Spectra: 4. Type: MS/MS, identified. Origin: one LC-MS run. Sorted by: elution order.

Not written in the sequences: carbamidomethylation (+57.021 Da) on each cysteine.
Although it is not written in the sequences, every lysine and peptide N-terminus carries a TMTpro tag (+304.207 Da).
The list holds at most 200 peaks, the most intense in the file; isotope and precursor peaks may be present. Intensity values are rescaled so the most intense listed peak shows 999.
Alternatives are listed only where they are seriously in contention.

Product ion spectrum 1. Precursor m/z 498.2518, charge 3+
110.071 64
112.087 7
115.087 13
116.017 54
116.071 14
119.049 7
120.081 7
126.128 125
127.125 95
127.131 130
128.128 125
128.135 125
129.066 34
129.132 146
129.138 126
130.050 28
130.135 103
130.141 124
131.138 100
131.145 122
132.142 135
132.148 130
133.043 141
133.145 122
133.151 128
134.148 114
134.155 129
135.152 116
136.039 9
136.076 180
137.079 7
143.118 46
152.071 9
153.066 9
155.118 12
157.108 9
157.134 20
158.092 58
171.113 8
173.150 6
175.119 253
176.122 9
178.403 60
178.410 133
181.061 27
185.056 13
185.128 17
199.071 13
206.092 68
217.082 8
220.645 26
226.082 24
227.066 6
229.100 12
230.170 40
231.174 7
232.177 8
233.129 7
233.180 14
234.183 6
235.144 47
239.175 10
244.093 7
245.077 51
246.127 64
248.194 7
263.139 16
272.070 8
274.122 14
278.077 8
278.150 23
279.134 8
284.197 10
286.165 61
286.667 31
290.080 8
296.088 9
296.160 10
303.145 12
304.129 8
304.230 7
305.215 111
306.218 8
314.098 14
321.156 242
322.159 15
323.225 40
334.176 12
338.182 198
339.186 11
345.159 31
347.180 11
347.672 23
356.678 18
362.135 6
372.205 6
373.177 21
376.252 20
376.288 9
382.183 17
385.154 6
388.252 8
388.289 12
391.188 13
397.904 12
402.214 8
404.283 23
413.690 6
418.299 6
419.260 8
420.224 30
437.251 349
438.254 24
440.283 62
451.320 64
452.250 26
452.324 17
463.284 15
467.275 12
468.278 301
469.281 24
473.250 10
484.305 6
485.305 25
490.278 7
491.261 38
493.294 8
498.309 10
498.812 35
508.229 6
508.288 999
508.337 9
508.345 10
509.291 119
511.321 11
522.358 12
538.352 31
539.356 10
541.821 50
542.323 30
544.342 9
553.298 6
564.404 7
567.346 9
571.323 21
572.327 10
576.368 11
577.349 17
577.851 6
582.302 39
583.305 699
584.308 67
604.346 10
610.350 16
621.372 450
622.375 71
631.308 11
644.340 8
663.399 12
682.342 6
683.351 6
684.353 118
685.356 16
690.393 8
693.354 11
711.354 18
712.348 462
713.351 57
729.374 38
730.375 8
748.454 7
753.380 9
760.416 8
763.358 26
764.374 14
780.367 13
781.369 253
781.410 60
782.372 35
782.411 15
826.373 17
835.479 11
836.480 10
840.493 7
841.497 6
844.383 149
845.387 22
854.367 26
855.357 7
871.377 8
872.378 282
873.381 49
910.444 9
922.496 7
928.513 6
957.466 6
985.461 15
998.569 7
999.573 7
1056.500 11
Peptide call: YDECLAVYR (confidence 99%)
Peaks accounted for: 112.087 = R-NH3 immonium; 126.128 = tag reporter; 127.125 = tag reporter; 127.131 = tag reporter; 128.128 = tag reporter; 128.135 = tag reporter; 129.132 = tag reporter; 129.138 = tag reporter; 130.135 = tag reporter; 130.141 = tag reporter; 131.138 = tag reporter; 131.145 = tag reporter; 132.142 = tag reporter; 132.148 = tag reporter; 133.043 = C(cam) immonium; 133.145 = tag reporter; 133.151 = tag reporter; 134.148 = tag reporter; 134.155 = tag reporter; 135.152 = tag reporter; 136.076 = Y immonium; 137.079 = Y immonium 13C; 143.118 = internal AV-CO; 157.108 = y1-H2O; 157.134 = internal LA-CO; 158.092 = y1-NH3; 171.113 = internal AV; 175.119 = y1; 176.122 = y1 13C; 185.128 = internal LA; 217.082 = internal DE-CO; 227.066 = internal DE-H2O; 235.144 = internal VY-CO; 245.077 = internal DE; 246.127 = internal CL-CO; 263.139 = internal VY; 272.070 = internal EC-H2O; 274.122 = internal CL; 284.197 = internal LAV; 290.080 = internal EC; 305.215 = cleaved tag; 306.218 = cleaved tag 13C; 321.156 = y2-NH3; 322.159 = y2-NH3 13C; 334.176 = internal AVY; 338.182 = y2; 339.186 = y2 13C; 345.159 = internal CLA; 420.224 = y3-NH3; 437.251 = y3; 438.254 = y3 13C; 440.283 = a1; 468.278 = b1; 469.281 = b1 13C; 490.278 = y4-H2O; 491.261 = y4-NH3; 508.288 = y4; 509.291 = y4 13C; 583.305 = b2; 584.308 = b2 13C; 604.346 = y5-NH3; 621.372 = y5; 622.375 = y5 13C; 684.353 = a3; 685.356 = a3 13C; 712.348 = b3; 713.351 = b3 13C; 764.374 = y6-NH3; 781.410 = y6; 782.411 = y6 13C; 844.383 = a4; 845.387 = a4 13C; 854.367 = b4-H2O; 872.378 = b4; 873.381 = b4 13C; 910.444 = y7; 957.466 = a5; 985.461 = b5; 1056.500 = b6

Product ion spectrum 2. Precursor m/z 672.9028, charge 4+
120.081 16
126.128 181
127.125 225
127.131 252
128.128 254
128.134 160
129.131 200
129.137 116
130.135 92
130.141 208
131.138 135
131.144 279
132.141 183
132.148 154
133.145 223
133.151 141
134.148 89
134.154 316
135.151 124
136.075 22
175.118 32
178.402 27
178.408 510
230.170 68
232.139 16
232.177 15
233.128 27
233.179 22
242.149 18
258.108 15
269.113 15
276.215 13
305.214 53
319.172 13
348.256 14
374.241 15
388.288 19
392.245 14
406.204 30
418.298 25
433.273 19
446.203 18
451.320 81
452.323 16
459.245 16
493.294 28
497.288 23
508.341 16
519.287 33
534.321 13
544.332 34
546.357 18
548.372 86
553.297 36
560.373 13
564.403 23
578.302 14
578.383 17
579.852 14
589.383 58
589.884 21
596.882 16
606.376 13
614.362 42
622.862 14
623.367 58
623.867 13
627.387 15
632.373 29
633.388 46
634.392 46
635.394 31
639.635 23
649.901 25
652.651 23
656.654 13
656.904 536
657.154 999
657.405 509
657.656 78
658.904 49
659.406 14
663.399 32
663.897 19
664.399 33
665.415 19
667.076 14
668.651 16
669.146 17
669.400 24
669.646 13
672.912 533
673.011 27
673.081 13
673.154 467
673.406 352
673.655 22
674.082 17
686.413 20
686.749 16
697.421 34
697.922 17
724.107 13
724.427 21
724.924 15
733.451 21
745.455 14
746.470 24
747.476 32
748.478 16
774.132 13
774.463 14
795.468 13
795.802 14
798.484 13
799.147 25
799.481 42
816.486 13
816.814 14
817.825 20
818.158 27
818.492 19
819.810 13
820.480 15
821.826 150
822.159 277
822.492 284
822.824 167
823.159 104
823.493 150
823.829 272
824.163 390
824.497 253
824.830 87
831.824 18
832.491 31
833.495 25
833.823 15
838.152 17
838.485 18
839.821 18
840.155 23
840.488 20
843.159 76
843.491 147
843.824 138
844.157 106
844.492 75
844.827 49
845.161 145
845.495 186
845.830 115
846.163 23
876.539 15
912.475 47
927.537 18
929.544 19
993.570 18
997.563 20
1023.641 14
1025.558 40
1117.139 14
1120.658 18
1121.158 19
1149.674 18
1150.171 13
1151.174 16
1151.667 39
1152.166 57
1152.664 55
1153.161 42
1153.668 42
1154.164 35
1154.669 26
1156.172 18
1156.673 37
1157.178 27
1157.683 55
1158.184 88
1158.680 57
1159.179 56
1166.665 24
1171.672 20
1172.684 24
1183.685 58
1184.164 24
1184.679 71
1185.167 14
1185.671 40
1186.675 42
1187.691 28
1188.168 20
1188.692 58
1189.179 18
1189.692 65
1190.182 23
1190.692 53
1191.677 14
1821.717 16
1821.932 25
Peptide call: STLGPKGM[+15.9949]DKILLSSGR (confidence 90%)
Peaks accounted for: 126.128 = tag reporter; 127.125 = tag reporter; 127.131 = tag reporter; 128.128 = tag reporter; 128.134 = tag reporter; 129.131 = tag reporter; 129.137 = tag reporter; 130.135 = tag reporter; 130.141 = tag reporter; 131.138 = tag reporter; 131.144 = tag reporter; 132.141 = tag reporter; 132.148 = tag reporter; 133.145 = tag reporter; 133.151 = tag reporter; 134.148 = tag reporter; 134.154 = tag reporter; 135.151 = tag reporter; 175.118 = y1; 232.139 = y2; 305.214 = cleaved tag; 319.172 = y3; 392.245 = b1; 406.204 = y4; 493.294 = b2; 519.287 = y5; 578.383 = a3; 589.383 = y8^2; 589.884 = y8^2 13C; 596.882 = b6^2; 606.376 = b3; 614.362 = y6-H2O; 632.373 = y6; 656.904 = precursor-CH4SO^4; 657.154 = precursor-CH4SO^4 13C; 657.405 = precursor-CH4SO^4 13C2; 657.656 = precursor-CH4SO^4 13C3; 663.399 = b4; 668.651 = precursor-NH3^4; 686.413 = b11^3; 686.749 = b11^3 13C; 724.107 = b12^3; 745.455 = y7

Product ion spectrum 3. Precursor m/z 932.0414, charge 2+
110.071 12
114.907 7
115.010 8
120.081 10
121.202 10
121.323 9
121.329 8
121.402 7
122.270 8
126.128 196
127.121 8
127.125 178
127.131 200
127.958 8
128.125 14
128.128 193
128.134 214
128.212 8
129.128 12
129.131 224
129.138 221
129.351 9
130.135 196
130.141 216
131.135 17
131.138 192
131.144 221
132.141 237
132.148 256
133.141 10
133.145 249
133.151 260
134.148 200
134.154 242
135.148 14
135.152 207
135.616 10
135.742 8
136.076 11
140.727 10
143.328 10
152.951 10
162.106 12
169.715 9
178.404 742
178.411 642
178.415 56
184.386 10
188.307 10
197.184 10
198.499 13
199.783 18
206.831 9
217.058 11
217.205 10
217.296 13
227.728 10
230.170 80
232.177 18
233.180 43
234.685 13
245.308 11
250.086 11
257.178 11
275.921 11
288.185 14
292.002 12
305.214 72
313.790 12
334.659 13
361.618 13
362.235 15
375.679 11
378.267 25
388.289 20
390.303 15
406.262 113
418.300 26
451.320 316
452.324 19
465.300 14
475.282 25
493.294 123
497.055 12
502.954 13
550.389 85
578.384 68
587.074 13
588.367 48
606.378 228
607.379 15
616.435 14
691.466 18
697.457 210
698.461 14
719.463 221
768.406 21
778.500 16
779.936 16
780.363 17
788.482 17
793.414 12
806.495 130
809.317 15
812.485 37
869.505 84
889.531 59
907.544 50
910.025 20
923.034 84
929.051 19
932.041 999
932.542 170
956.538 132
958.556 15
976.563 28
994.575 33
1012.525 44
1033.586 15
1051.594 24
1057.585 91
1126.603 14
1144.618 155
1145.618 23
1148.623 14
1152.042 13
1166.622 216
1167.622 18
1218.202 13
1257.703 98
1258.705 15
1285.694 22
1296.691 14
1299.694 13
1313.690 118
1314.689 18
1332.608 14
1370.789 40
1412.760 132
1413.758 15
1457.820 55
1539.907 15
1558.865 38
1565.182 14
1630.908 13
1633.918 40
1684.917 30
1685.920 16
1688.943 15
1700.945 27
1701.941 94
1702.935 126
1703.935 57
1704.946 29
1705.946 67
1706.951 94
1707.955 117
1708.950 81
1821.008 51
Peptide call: TSILSTSGDFVK (confidence 99%)
Peaks accounted for: 120.081 = F immonium; 126.128 = tag reporter; 127.121 = tag reporter; 127.125 = tag reporter; 127.131 = tag reporter; 128.125 = tag reporter; 128.128 = tag reporter; 128.134 = tag reporter; 129.128 = tag reporter; 129.131 = tag reporter; 129.138 = tag reporter; 130.135 = tag reporter; 130.141 = tag reporter; 131.135 = tag reporter; 131.138 = tag reporter; 131.144 = tag reporter; 132.141 = tag reporter; 132.148 = tag reporter; 133.141 = tag reporter; 133.145 = tag reporter; 133.151 = tag reporter; 134.148 = tag reporter; 134.154 = tag reporter; 135.148 = tag reporter; 135.152 = tag reporter; 305.214 = cleaved tag; 378.267 = a1; 406.262 = b1; 451.320 = y1; 452.324 = y1 13C; 465.300 = a2; 475.282 = b2-H2O; 493.294 = b2; 550.389 = y2; 578.384 = a3; 588.367 = b3-H2O; 606.378 = b3; 607.379 = b3 13C; 691.466 = a4; 697.457 = y3; 698.461 = y3 13C; 719.463 = b4; 778.500 = a5; 788.482 = b5-H2O; 806.495 = b5; 812.485 = y4; 869.505 = y5; 889.531 = b6-H2O; 907.544 = b6; 923.034 = precursor-H2O^2; 932.041 = precursor^2; 932.542 = precursor^2 13C; 956.538 = y6; 976.563 = b7-H2O; 994.575 = b7; 1033.586 = b8-H2O; 1051.594 = b8; 1057.585 = y7; 1126.603 = y8-H2O; 1144.618 = y8; 1145.618 = y8 13C; 1166.622 = b9; 1167.622 = b9 13C; 1257.703 = y9; 1258.705 = y9 13C; 1285.694 = a10; 1313.690 = b10; 1314.689 = b10 13C; 1370.789 = y10; 1412.760 = b11; 1413.758 = b11 13C; 1457.820 = y11

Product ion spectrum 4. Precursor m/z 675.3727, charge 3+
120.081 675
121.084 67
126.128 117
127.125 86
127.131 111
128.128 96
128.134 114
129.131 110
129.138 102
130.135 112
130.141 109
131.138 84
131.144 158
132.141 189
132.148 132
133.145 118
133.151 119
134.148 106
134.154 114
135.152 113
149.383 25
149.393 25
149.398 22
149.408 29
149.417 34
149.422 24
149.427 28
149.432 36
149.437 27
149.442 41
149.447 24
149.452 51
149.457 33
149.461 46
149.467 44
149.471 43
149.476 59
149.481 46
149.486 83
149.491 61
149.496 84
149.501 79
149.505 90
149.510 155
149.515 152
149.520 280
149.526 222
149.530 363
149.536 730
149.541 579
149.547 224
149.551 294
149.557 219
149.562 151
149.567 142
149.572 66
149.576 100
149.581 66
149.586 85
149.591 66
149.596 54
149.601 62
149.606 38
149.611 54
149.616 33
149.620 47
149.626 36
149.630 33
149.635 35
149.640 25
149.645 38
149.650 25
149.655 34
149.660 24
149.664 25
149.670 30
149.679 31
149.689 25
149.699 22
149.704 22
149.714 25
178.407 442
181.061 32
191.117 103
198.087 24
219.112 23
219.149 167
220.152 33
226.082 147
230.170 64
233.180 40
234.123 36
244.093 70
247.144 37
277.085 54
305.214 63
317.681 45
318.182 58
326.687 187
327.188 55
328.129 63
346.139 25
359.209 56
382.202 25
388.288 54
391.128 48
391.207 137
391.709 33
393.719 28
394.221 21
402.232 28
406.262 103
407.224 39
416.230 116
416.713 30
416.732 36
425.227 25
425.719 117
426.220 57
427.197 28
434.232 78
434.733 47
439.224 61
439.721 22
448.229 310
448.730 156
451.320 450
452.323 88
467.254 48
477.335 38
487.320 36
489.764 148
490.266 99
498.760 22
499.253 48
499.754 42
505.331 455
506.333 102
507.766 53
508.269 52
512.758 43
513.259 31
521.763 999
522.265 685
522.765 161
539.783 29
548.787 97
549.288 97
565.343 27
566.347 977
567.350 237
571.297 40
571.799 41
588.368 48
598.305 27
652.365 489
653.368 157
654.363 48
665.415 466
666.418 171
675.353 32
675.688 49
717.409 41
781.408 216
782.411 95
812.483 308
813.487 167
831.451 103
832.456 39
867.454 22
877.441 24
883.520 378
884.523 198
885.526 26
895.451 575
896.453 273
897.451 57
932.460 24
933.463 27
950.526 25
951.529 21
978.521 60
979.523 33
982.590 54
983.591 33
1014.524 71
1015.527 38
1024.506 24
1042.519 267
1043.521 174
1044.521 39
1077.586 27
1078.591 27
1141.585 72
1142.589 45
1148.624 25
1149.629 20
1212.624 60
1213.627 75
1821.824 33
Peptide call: TVM[+15.9949]ENFVAFVDK (confidence 99%)
Peaks accounted for: 120.081 = F immonium; 121.084 = F immonium 13C; 126.128 = tag reporter; 127.125 = tag reporter; 127.131 = tag reporter; 128.128 = tag reporter; 128.134 = tag reporter; 129.131 = tag reporter; 129.138 = tag reporter; 130.135 = tag reporter; 130.141 = tag reporter; 131.138 = tag reporter; 131.144 = tag reporter; 132.141 = tag reporter; 132.148 = tag reporter; 133.145 = tag reporter; 133.151 = tag reporter; 134.148 = tag reporter; 134.154 = tag reporter; 135.152 = tag reporter; 305.214 = cleaved tag; 318.182 = internal FVA; 391.128 = internal M[+15.9949]EN; 406.262 = b1; 451.320 = y1; 452.323 = y1 13C; 477.335 = a2; 487.320 = b2-H2O; 505.331 = b2; 506.333 = b2 13C; 566.347 = y2; 567.350 = y2 13C; 588.368 = b3-CH4SO; 652.365 = b3; 653.368 = b3 13C; 665.415 = y3; 666.418 = y3 13C; 717.409 = b4-CH4SO; 781.408 = b4; 782.411 = b4 13C; 812.483 = y4; 813.487 = y4 13C; 831.451 = b5-CH4SO; 832.456 = b5-CH4SO 13C; 867.454 = a5; 877.441 = b5-H2O; 883.520 = y5; 884.523 = y5 13C; 885.526 = y5 13C2; 895.451 = b5; 896.453 = b5 13C; 897.451 = b5 13C2; 978.521 = b6-CH4SO; 979.523 = b6-CH4SO 13C; 982.590 = y6; 983.591 = y6 13C; 1014.524 = a6; 1015.527 = a6 13C; 1024.506 = b6-H2O; 1042.519 = b6; 1043.521 = b6 13C; 1044.521 = b6 13C2; 1077.586 = b7-CH4SO; 1078.591 = b7-CH4SO 13C; 1141.585 = b7; 1142.589 = b7 13C; 1148.624 = b8-CH4SO; 1149.629 = b8-CH4SO 13C; 1212.624 = b8; 1213.627 = b8 13C

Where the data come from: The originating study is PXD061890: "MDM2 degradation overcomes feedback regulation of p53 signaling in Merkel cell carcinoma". Sampled organism(s): Homo sapiens. Digestion enzyme: trypsin. Which instrument and fragmentation? Orbitrap Fusion Lumos and HCD.